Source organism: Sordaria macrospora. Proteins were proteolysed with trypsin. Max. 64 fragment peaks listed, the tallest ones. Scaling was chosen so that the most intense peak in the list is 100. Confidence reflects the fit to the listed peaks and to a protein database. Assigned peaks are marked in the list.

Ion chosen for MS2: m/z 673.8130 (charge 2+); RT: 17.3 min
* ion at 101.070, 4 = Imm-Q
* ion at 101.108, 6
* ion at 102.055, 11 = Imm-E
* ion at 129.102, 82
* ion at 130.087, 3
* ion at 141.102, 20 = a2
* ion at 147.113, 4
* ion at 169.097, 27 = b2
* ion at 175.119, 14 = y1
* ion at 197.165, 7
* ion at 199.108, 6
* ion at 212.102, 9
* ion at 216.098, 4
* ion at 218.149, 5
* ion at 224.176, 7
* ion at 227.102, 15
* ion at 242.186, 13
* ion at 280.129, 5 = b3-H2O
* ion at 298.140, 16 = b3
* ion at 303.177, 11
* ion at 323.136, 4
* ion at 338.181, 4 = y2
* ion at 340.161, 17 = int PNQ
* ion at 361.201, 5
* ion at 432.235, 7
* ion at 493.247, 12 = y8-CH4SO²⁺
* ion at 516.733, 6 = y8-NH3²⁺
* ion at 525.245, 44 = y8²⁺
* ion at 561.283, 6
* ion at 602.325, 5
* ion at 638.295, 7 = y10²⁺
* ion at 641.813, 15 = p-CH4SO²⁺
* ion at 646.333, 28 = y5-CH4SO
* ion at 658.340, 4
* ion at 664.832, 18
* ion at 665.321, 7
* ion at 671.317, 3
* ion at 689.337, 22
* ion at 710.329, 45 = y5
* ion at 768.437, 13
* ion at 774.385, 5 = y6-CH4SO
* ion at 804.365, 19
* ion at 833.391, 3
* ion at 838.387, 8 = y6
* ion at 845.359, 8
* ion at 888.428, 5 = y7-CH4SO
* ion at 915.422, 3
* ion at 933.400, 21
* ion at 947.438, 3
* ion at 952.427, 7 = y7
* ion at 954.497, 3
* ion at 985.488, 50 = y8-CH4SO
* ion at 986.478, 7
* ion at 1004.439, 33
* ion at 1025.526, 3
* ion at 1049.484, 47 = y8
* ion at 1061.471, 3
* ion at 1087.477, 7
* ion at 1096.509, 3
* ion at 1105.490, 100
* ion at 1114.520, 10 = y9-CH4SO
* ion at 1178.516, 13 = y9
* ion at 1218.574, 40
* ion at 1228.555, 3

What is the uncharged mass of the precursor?
1345.611 Da, the result of (m/z minus 1.00728) times 2.

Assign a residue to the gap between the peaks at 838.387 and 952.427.
gap=114.040; residue=asparagine (N); residue mass=114.043

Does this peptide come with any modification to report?
Yes - oxidation on M8.

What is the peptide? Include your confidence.
APEPNQPM[Oxidation]QYR
Assignment confidence: 99%
Next best: nothing close

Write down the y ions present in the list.
y1, y2, y5, y6, y7, y8, y9 and y10.